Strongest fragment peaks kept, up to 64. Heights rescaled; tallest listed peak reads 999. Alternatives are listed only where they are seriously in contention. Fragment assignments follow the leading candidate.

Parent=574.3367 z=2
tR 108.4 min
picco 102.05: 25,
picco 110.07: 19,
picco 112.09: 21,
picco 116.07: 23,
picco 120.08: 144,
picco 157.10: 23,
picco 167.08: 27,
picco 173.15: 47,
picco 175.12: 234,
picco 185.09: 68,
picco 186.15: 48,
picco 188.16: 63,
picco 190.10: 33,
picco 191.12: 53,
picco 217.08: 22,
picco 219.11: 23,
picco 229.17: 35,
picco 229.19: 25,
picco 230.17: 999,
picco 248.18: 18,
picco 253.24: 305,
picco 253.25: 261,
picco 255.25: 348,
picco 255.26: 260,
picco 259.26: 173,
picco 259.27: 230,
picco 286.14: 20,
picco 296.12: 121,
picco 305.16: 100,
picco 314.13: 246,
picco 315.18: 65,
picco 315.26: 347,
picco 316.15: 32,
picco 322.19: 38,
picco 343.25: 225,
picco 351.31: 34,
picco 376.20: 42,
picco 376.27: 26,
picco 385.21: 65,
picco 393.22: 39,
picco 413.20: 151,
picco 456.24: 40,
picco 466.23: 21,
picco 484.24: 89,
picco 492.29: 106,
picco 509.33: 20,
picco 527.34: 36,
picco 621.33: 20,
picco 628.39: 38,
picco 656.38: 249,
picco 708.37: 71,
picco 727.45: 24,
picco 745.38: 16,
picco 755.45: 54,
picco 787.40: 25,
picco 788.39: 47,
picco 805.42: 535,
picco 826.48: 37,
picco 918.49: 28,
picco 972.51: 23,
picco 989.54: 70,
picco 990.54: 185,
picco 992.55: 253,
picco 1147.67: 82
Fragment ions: 175.12 (y1), 322.19 (y2), 393.22 (y3), 492.29 (y4), 621.33 (y5), 708.37 (y6), 805.42 (y7), 343.25 (b1), 527.34 (b3), 656.38 (b4), 755.45 (b5), 826.48 (b6), 305.16 (y2-NH3), 376.20 (y3-NH3), 787.40 (y7-H2O), 788.39 (y7-NH3), 509.33 (b3-H2O), 315.26 (a1), 628.39 (a4), 727.45 (a5), 1147.67 (prec), 296.12 (internal-PSE-H2O), 314.13 (internal-PSE), 316.15 (internal-SEV), 413.20 (internal-PSEV), 484.24 (internal-PSEVA), 102.05 (imm E), 112.09 (imm R-NH3), 120.08 (imm F), 230.17 (whole tag)
Likeliest peptide: [TMT6plex]-IPSEVAFR
How sure: firm, 99%
Molecular formula: C50[13C]4H87N12[15N]O14; Theoretical neutral mass: 1146.6600 Da; Error: -1.0 ppm; Explained intensity: 59%; Bond coverage: 7 of 7; Observed mass: 1146.659 Da; Stretches of unproven order: none

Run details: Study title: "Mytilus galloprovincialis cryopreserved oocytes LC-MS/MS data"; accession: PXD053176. Sampled organism(s): Mytilus galloprovincialis. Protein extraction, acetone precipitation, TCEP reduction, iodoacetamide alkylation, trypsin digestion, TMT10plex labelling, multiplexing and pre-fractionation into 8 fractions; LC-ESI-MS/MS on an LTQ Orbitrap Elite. Recorded for this sample: material: oocytes; multiplexed conditions: seawater control, DMSO 1.5 M, ethylene glycol 1.5 M, each cryoprotectant with flash freezing or monitored slow freezing; fraction: 5. Protein cleavage by trypsin. MS/MS acquired on LTQ Orbitrap Elite.